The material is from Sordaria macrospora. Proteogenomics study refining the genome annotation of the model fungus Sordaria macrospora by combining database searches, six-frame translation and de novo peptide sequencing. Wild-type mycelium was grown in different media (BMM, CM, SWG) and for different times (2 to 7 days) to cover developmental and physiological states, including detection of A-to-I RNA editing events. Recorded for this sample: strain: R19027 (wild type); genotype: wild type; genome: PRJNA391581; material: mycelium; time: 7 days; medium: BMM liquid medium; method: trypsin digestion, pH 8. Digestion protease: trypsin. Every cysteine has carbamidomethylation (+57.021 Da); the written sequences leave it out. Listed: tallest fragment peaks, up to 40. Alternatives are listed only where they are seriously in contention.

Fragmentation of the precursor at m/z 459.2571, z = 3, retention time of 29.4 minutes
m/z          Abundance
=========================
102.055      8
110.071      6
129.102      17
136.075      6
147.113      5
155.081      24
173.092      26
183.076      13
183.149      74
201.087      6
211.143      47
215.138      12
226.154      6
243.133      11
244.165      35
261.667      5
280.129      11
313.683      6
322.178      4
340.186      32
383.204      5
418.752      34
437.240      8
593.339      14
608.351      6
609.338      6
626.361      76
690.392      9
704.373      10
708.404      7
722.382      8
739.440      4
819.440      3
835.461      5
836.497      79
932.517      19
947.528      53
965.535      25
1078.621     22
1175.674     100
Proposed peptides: {"EAPLEPIPREPK": 0.99}
Formula: C62H102N16O19
Error: -0.9 ppm
Matched intensity: 89%
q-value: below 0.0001
Taxon: Sordaria macrospora
Observed mass: 1374.749 Da
Order not shown by the fragments: E1-A2, P8-E10
Marked peaks: y(10) (1175.674), y(7) (836.497), y(5) (626.361), int. PL-CO (183.149), y(8)-H2O (947.528), int. PL (211.143), y(2) (244.165), y(7)++ (418.752), int. PLE (340.186), a(2) (173.092), y(8) (965.535), y(9) (1078.621), y(1)-H2O (129.102), int. PIPRE (593.339), b(2)-H2O (183.076), int. LE-CO (215.138), int. LE (243.133), b(3)-H2O (280.129), int. PIPREP (690.392), a(1) (102.055), int. PLEP (437.240), y(5)++ (313.683), y(5)-NH3 (609.338), y(5)-H2O (608.351), b(2) (201.087), y(2)-H2O (226.154), y(1) (147.113), int. PRE (383.204), y(6) (739.440)